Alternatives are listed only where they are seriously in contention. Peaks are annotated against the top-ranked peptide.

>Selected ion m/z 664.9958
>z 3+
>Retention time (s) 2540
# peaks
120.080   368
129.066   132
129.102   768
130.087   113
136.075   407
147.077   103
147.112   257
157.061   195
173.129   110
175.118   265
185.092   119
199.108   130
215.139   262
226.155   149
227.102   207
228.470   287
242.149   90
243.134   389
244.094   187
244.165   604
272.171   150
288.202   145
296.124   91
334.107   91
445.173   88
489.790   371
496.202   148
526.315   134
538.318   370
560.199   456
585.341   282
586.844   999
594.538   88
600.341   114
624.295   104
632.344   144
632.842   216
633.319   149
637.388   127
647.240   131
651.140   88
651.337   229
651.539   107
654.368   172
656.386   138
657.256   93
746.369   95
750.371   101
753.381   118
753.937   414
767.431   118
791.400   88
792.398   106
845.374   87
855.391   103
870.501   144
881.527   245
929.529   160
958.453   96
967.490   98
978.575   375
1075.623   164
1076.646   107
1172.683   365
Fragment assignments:
147.11	y1 +K
244.17	y2 +P
585.34	y5 +PPF
656.39	y6 +A
881.53	y8 +PK
978.58	y9 +P
489.79	y9++
1075.62	y10 +P
538.32	y10++
1172.68	y11 +P
586.84	y11++
753.38	y14++ +AM(ox)D
129.10	y1-H2O
130.09	y1-NH3
226.16	y2-H2O
767.43	y7-NH3
157.06	b2-H2O
244.09	b3-H2O
147.08	a2
185.09	int(SP)
199.11	int(PE-CO)
227.10	int(PE)
334.11	int(AM(ox)D)
445.17	int(PEAM(ox))
560.20	int(PEAM(ox)D)
657.26	int(PEAM(ox)DP)
120.08	imm F
Rank 1: SSSPEAM(ox)DPPPPKAPPFPK, 0.99
Formula: C90H137N21O28S
Calculated mass: 1991.9663 Da
Precursor mass error: -0.3 ppm
Matched intensity: 56%
Backbone bonds with an ion: 9 of 18
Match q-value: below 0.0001
Protein match: Zinc finger protein 580 (ZNF580, Q9UK33)
Position in protein: 13-31
Species: Homo sapiens
Residues the ladder does not order: S1-E5, A6-D8, P12-K13, P15-F17

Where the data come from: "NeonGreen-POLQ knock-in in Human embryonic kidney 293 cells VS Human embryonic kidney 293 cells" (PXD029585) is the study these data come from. Species of origin: Homo sapiens. Recorded for this sample: strain: HEK-293T; material: nuclear extract; extract: mNeonGreen-Trap immunoprecipitation. Protease: trypsin. For these measurements the instrument was Orbitrap Exploris 480 and fragmentation was done by HCD.